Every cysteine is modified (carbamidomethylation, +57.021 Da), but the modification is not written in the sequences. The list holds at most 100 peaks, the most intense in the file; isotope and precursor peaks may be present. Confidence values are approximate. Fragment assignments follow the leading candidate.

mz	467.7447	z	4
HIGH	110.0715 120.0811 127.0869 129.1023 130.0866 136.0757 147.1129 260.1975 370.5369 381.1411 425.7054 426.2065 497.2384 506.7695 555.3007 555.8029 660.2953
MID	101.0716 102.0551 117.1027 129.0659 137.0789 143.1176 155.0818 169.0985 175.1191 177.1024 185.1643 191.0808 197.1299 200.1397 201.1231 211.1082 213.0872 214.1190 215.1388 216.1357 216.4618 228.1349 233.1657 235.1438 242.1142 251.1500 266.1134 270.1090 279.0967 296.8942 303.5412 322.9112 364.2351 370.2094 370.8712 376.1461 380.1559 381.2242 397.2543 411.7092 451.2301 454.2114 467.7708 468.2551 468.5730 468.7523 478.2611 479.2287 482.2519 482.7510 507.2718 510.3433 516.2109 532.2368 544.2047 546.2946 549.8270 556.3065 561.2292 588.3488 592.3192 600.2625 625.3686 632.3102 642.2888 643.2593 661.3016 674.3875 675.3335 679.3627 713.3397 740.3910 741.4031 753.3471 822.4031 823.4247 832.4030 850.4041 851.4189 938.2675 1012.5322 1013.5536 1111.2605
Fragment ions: 147.1129 (y1), 260.1975 (y2), 397.2543 (y3), 510.3433 (y4), 625.3686 (y5), 740.3910 (y6), 478.2611 (y8^2), 1012.5322 (y9), 506.7695 (y9^2), 555.3007 (y10^2), 370.5369 (y10^3), 228.1349 (b2), 497.2384 (b5), 660.2953 (b6), 129.1023 (y1-H2O), 130.0866 (y1-NH3), 546.2946 (y10-H2O^2), 211.1082 (b2-NH3), 479.2287 (b5-H2O), 642.2888 (b6-H2O), 200.1397 (a2), 242.1142 (PGS internal), 270.1090 (GPD internal), 364.2351 (LHI internal), 370.2094 (PGSK internal), 600.2625 (PGSKDD internal), 101.0716 (Imm-Q), 110.0715 (Imm-H), 136.0757 (Imm-Y), 137.0789 (Imm-Y iso1), 370.8712 (y10^3 iso1), 507.2718 (y9^2 iso1), 555.8029 (y10^2 iso1), 556.3065 (y10^2 iso2), 661.3016 (b6 iso1)
Candidate: VQGPDYVPGSKDDLHIK
Certainty: firm
Monoisotopic mass: 1866.9476 Da; Explained intensity: 52%; Backbone bonds with an ion: 12 of 16; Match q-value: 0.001; Source protein: Elongation factor 2 (H312_02739, A0A059EXU3); Precursor neutral mass: 1866.950 Da

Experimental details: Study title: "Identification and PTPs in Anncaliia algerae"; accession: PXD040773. The sample comes from Anncaliia algerae. The sample: material: purified polar tubes from germinated spores; extract: 2.5% SDS extract. Enzyme: trypsin. Acquisition details: instrument Q Exactive HF, fragmentation HCD.